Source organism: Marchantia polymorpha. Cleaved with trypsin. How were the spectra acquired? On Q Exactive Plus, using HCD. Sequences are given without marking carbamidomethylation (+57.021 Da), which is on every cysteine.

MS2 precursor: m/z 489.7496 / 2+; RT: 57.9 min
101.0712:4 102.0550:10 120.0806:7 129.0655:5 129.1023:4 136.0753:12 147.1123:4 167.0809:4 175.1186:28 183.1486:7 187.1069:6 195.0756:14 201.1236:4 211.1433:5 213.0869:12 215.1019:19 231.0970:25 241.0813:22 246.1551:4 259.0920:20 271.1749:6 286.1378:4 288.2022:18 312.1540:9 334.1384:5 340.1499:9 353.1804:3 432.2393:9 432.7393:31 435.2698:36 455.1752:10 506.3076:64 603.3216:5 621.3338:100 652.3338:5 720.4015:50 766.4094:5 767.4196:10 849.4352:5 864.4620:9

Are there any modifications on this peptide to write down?
Negative.

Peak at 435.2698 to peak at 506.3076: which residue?
Peak-to-peak difference 71.0378; matches alanine (A), residue mass 71.0371.

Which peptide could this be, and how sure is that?
EEVDAFIR, 0.99

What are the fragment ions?
a1	102.0550
imm. F	120.0806
y1	175.1186
int(VD-CO)	187.1069
int(VD)	215.1019
a2	231.0970
b2-H2O	241.0813
b2	259.0920
y2-NH3	271.1749
int(VDA)	286.1378
y2	288.2022
int(DAF)	334.1384
b3-H2O	340.1499
y3	435.2698
b4-H2O	455.1752
y4	506.3076
y5-H2O	603.3216
y5	621.3338
y6	720.4015